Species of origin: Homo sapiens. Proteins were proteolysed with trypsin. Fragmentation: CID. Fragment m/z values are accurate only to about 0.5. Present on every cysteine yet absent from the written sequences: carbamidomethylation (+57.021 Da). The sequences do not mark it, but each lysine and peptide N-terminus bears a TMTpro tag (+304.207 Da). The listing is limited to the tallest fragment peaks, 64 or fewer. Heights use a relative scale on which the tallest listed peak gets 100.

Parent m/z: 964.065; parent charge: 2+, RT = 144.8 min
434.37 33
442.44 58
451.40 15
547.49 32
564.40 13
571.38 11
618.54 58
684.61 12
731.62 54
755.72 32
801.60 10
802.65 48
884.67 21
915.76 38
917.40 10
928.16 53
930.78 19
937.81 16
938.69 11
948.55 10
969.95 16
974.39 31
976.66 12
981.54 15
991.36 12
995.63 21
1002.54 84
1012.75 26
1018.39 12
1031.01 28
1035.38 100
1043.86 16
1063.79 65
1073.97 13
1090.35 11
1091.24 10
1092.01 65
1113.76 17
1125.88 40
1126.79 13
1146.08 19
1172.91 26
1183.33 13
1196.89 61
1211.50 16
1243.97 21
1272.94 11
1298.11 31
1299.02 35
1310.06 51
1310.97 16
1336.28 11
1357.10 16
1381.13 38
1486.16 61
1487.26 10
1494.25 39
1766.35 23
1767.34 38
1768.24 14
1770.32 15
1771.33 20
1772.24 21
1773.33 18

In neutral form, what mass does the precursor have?
1926.115 Da [(m/z − 1.00728) × 2].

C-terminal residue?
R (arginine).

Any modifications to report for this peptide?
No, nothing to report.

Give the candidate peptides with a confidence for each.
ELALALQEALEPAVR
Posterior probability: 99%
Alternative assignments: none close

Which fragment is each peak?
434.37 -> b1, 442.44 -> y4, 547.49 -> b2, 571.38 -> y5, 618.54 -> b3, 684.61 -> y6, 731.62 -> b4, 755.72 -> y7, 802.65 -> b5, 884.67 -> y8, 915.76 -> b6, 995.63 -> y9-NH3, 1012.75 -> y9, 1043.86 -> b7, 1125.88 -> y10, 1126.79 -> y10 13C, 1172.91 -> b8, 1196.89 -> y11, 1243.97 -> b9, 1310.06 -> y12, 1310.97 -> y12 13C, 1357.10 -> b10, 1381.13 -> y13, 1486.16 -> b11, 1487.26 -> b11 13C, 1494.25 -> y14

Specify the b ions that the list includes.
b1, b2, b3, b4, b5, b6, b7, b8, b9, b10 and b11.

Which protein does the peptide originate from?
Exosome complex component MTR3 (EXOSC6, Q5RKV6), residues 121 to 135.